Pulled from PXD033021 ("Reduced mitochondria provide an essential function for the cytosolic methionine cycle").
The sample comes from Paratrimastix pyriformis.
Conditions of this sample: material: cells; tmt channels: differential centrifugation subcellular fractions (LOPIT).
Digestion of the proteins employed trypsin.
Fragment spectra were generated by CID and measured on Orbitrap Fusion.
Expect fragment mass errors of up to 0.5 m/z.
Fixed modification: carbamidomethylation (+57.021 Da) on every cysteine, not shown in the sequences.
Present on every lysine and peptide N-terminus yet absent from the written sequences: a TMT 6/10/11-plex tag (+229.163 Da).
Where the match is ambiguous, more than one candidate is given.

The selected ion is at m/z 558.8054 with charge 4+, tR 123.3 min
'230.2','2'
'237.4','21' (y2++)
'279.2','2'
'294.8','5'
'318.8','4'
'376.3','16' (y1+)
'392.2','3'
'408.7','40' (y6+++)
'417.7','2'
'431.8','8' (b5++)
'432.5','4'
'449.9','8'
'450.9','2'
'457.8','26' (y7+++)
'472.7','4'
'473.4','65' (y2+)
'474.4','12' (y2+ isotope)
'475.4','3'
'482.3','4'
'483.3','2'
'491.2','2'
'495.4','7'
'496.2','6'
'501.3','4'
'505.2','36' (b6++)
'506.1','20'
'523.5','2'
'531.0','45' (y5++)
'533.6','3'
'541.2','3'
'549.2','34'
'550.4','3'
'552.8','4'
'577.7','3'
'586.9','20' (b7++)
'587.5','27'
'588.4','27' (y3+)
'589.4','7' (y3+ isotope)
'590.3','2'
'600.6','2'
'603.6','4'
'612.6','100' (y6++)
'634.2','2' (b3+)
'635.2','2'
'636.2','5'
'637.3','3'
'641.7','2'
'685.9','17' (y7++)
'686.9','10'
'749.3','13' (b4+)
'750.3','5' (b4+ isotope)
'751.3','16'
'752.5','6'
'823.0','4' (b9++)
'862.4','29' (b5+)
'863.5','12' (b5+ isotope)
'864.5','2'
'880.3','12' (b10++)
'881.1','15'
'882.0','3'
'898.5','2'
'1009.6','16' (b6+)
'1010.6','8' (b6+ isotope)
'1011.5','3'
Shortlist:
- WSMDLFYDKDPK, 99%
Mods: only the fixed ones | Elemental formula: C96[13C]12H161N18[15N]3O27S | Bonds covered: 8 of 11 | Source protein: 6-deoxyerythronolide-B synthase EryA1 (PAPYR_2110, A0ABQ8UUU9) | Protein positions: 2468-2479 | Organism: Paratrimastix pyriformis